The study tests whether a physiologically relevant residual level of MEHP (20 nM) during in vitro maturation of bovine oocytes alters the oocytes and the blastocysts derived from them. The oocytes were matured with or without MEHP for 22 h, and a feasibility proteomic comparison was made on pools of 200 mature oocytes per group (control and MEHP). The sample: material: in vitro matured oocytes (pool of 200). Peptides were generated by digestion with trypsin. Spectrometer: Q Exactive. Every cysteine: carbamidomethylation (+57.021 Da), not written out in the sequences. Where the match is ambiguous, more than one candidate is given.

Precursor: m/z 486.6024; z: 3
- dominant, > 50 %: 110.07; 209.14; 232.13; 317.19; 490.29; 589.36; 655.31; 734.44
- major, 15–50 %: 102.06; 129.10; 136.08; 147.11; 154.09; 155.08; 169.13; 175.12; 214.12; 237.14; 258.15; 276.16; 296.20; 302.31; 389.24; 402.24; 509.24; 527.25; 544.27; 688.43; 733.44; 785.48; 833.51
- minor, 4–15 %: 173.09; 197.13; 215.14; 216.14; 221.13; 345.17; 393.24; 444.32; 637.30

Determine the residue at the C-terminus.
Lysine, written K.

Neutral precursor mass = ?
The calculation (m/z − 1.00728) × 3 returns 1456.785 Da.

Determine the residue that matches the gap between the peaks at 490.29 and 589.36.
Difference 99.07, in line with valine (V) (residue mass 99.07).

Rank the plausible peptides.
EASKEQPVVTLEK
Confidence: 99%

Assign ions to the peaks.
a1 102.06, y1-18 129.10, y1 147.11, a2 173.09, y4-17^2+ 237.14, y2-18 258.15, y2 276.16, internal PVV 296.20, y3 389.24, y7^2+ 393.24, y4 490.29, b5-18 527.25, y5 589.36, b6-18 655.31, y6 688.43, y7 785.48

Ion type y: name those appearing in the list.
y1, y2, y3, y4, y5, y6 and y7.